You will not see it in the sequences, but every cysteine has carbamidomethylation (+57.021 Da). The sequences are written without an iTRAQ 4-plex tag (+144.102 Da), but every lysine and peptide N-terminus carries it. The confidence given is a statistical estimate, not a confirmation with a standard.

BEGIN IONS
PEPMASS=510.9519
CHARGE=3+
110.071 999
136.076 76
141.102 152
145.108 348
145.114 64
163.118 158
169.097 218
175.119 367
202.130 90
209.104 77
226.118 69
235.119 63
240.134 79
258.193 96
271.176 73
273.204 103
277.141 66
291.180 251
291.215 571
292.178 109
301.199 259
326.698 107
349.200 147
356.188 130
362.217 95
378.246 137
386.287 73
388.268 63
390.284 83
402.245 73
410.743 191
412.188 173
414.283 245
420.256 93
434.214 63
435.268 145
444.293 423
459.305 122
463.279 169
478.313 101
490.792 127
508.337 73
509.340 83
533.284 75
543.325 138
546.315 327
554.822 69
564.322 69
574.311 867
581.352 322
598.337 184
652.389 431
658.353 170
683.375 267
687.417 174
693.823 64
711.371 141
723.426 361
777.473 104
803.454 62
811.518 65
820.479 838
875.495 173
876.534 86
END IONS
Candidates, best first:
#1 FGPQHPAAHGVLR, firm, 99%
Molecular formula: C67[13C]3H107N22[15N]O16 | Share of listed intensity explained: 63% | Cleavages seen: 9 of 12 | Observed mass: 1529.834 Da | Order not shown by the fragments: P3-Q4, G10-L12
Fragment matches: [(110.071, "H immonium"), (141.102, "PA-CO internal"), (145.108, "whole tag"), (169.097, "PA internal"), (175.119, "y1+"), (209.104, "AH internal"), (226.118, "PQ internal"), (235.119, "HP internal"), (240.134, "PAA internal"), (271.176, "y2-NH3+"), (291.180, "y5++"), (292.178, "b1+"), (326.698, "y6++"), (349.200, "b2+"), (356.188, "b5++"), (362.217, "y7++"), (410.743, "y8++"), (434.214, "QHPA internal"), (444.293, "y4+"), (533.284, "PAAHGV internal"), (546.315, "a4+"), (564.322, "y5-NH3+"), (574.311, "b4+"), (581.352, "y5+"), (652.389, "y6+"), (683.375, "a5+"), (711.371, "b5+"), (723.426, "y7+"), (803.454, "y8-NH3+"), (820.479, "y8+")]

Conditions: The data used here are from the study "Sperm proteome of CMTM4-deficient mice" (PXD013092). Source organism: Mus musculus. The protease here was trypsin. Spectra were acquired on Q Exactive.